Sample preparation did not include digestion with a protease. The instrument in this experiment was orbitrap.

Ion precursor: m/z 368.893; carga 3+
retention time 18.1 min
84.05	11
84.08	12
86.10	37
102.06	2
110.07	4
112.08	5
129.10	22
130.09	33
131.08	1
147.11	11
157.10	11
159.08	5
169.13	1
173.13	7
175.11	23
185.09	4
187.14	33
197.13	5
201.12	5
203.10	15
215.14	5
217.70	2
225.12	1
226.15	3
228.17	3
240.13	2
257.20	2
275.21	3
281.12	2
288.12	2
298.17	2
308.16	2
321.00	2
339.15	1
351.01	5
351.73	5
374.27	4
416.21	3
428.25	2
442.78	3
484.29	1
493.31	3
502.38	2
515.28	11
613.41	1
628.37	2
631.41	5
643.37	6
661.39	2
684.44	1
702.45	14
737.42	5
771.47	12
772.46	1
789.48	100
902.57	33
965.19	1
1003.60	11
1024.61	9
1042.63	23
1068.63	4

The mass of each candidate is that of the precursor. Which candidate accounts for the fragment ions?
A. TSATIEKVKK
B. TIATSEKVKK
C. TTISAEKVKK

Answer: C
Matches (b and y ions) = 5 for A, 6 for B and 9 for C.

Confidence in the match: near certain, 99%
Fragment annotation: 147.11: y1, 275.21: y2, 374.27: y3, 631.41: y5, 702.45: y6, 351.73: y6^2, 789.48: y7, 902.57: y8, 203.10: b2, 129.10: y1-H2O, 130.09: y1-NH3, 257.20: y2-H2O, 613.41: y5-H2O, 684.44: y6-H2O, 771.47: y7-H2O, 772.46: y7-NH3, 442.78: y8-H2O^2, 493.31: y9-H2O^2, 185.09: b2-H2O, 298.17: b3-H2O, 175.11: a2, 131.08: int(SA-CO), 159.08: int(SA), 173.13: int(IS-CO), 187.14: int(TI-CO), 197.13: int(TI-H2O), 201.12: int(IS), 215.14: int(TI), 228.17: int(KV), 288.12: int(SAE), 416.21: int(SAEK), 428.25: int(AEKV), 84.05: E-H2O immonium, 84.08: K-NH3 immonium, 86.10: L/I immonium, 102.06: E immonium